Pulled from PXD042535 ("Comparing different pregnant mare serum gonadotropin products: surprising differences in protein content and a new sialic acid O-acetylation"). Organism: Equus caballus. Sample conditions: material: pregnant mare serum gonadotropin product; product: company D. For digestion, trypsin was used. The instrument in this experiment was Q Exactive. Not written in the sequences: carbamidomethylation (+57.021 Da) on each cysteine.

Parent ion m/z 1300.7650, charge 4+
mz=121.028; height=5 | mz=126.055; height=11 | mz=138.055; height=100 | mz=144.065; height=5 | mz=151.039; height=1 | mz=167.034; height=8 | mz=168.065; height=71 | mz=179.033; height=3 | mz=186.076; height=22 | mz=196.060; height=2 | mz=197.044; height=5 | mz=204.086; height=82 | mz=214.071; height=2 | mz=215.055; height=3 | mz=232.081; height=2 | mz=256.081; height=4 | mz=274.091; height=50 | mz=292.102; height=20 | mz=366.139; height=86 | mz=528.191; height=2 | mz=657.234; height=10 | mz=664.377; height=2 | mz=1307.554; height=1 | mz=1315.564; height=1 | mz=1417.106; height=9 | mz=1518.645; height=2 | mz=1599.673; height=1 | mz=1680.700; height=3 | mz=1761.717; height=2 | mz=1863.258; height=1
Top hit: not identified